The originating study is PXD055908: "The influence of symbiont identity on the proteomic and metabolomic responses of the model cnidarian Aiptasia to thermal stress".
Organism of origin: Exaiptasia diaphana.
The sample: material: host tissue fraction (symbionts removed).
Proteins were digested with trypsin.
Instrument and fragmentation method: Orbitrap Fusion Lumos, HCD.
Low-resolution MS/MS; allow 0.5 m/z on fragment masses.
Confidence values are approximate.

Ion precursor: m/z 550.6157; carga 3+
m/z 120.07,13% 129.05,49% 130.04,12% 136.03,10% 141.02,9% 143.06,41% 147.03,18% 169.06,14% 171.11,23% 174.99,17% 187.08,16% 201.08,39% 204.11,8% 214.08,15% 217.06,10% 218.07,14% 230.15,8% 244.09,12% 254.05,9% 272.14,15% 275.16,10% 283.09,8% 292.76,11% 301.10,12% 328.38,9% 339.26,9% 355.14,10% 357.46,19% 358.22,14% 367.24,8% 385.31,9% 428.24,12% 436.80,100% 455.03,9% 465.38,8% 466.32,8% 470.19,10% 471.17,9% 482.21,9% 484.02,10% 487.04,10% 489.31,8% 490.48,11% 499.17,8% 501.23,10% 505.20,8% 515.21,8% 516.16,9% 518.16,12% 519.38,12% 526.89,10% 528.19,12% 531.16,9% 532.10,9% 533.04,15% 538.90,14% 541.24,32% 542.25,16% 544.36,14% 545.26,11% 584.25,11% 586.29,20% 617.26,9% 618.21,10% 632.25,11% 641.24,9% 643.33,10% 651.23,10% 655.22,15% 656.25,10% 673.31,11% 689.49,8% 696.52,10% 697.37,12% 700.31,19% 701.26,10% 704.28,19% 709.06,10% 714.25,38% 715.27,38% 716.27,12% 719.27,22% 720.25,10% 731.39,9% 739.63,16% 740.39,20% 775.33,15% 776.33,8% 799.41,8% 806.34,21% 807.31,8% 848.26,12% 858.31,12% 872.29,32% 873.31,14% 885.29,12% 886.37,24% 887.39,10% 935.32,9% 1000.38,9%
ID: AVTKDQAESSTEAIAK at M+1
Certainty: 90%
Alternatives: none close
Modifications: none
Molecular formula: C68H117N19O28
Monoisotopic mass: 1647.8315 Da
Share of listed intensity explained: 25%
Precursor neutral mass: 1648.825 Da (M+1 peak)
Fragment matches:
- 129.05: y1-H2O
- 143.06: a2
- 147.03: y1
- 171.11: b2
- 201.08: b4++ or y2-NH3
- 218.07: y2
- 244.09: a3
- 272.14: b3
- 515.21: b5
- 531.16: y5
- 632.25: y6
- 643.33: b6
- 689.49: y13++
- 714.25: b7
- 719.27: y7
- 720.25: y7 isotope
- 806.34: y8
- 807.31: y8 isotope
- 935.32: y9